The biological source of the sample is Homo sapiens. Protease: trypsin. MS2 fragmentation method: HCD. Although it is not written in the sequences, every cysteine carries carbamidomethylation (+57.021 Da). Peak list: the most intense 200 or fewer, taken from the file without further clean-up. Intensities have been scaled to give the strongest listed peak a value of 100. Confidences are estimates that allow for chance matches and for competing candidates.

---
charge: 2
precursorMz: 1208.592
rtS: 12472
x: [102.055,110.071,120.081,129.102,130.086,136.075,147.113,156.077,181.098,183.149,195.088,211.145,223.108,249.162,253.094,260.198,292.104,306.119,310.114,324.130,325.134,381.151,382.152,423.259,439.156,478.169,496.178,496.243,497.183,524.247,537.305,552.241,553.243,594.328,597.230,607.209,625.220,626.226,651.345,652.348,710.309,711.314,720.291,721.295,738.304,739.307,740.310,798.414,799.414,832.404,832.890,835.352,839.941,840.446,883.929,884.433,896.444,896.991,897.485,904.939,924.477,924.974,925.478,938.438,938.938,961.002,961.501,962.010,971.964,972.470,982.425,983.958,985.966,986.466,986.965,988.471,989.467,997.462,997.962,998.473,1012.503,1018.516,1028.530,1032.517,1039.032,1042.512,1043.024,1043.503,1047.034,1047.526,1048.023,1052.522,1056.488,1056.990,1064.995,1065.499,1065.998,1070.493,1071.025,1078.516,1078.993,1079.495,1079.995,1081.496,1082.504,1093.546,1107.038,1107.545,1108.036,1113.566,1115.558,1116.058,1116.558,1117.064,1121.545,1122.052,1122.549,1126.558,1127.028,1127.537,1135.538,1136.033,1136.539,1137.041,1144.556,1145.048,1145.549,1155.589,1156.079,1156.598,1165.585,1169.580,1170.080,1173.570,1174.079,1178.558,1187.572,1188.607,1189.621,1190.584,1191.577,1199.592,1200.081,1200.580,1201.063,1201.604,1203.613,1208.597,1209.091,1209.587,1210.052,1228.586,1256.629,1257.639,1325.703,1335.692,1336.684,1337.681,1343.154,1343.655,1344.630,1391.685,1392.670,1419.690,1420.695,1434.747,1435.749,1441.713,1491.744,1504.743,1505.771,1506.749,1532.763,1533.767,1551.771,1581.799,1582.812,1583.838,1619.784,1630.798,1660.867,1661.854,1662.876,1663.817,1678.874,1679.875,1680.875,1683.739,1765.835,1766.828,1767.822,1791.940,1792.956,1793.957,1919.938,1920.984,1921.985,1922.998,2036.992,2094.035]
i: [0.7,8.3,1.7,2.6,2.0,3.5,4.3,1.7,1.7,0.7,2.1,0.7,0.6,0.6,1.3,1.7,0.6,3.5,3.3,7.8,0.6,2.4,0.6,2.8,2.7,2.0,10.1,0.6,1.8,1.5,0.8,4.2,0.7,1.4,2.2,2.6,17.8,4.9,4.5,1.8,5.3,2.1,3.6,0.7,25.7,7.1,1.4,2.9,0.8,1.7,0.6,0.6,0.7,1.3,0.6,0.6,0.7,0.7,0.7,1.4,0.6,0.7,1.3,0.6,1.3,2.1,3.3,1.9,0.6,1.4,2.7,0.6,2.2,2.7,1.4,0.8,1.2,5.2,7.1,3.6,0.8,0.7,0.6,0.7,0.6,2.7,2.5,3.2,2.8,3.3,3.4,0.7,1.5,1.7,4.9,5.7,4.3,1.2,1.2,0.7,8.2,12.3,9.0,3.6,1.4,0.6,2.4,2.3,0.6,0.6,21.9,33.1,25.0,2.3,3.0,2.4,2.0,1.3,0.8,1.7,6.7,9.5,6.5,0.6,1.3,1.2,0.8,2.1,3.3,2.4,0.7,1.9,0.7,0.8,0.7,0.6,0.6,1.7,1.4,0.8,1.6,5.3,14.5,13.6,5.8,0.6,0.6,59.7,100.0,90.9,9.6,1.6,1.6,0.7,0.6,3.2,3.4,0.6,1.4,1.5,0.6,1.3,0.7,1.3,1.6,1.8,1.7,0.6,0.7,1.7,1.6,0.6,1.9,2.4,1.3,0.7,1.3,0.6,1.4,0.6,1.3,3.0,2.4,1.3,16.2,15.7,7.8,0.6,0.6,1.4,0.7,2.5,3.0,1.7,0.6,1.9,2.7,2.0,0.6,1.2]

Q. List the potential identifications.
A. ADHGDELPFVFRSFFGGNYIK, 99%

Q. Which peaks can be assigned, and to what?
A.
102.055	immonium E
110.071	immonium H
120.081	immonium F
129.102	y1-H2O
130.086	y1-NH3
136.075	immonium Y
147.113	y1
183.149	internal LP-CO
195.088	internal HG
211.145	internal LP
253.094	internal DH
260.198	y2
306.119	b3-H2O
310.114	internal DHG
324.130	b3
325.134	b3 13C
381.151	b4
382.152	b4 13C
423.259	y3
439.156	internal HGDE
478.169	b5-H2O
496.178	b5
497.183	b5 13C
537.305	y4
594.328	y5
607.209	b6-H2O
625.220	b6
626.226	b6 13C
651.345	y6
652.348	y6 13C
710.309	a7
711.314	a7 13C
720.291	b7-H2O
721.295	b7-H2O 13C
738.304	b7
739.307	b7 13C
740.310	b7 13C2
798.414	y7
799.414	y7 13C
835.352	b8
839.941	y14^2
840.446	y14^2 13C
961.002	y16^2
961.501	y16^2 13C
962.010	y16^2 13C2
982.425	b9
997.462	b18^2
997.962	b18^2 13C
1018.516	y17^2
1032.517	y9
1047.034	y18^2
1047.526	y18^2 13C
1048.023	y18^2 13C2
1078.993	b19^2
1079.495	b19^2 13C
1079.995	b19^2 13C2
1081.496	b10
1082.504	b10 13C
1107.038	y19-NH3^2
1107.545	y19-NH3^2 13C
1115.558	y19^2
1116.058	y19^2 13C
1116.558	y19^2 13C2
1117.064	y19^2 13C3
1127.028	b20-NH3^2
1127.537	b20-NH3^2 13C
1135.538	b20^2
1136.033	b20^2 13C
1136.539	b20^2 13C2
1137.041	b20^2 13C3
1188.607	y10
1199.592	parent-H2O^2
1200.081	parent-NH3^2
1200.580	parent-NH3^2 13C
1335.692	y11
1434.747	y12
1435.749	y12 13C
1660.867	y14-H2O
1661.854	y14-NH3
1678.874	y14
1679.875	y14 13C
1680.875	y14 13C2
1765.835	b15
1791.940	y15
1792.956	y15 13C
1793.957	y15 13C2
1920.984	y16
1921.985	y16 13C
1922.998	y16 13C2

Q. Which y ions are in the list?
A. y1, y2, y3, y4, y5, y6, y7, y9, y10, y11, y12, y14, y15, y16, y17, y18 and y19.

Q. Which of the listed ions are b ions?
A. b3, b4, b5, b6, b7, b8, b9, b10, b15, b18, b19 and b20.

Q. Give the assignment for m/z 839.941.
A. The identity of the m/z 839.941 peak is y14^2: the last 14 residues (PFVFRSFFGGNYIK), charge 2+.

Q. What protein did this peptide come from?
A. Cocaine esterase (CES2, O00748), residues 455 to 475.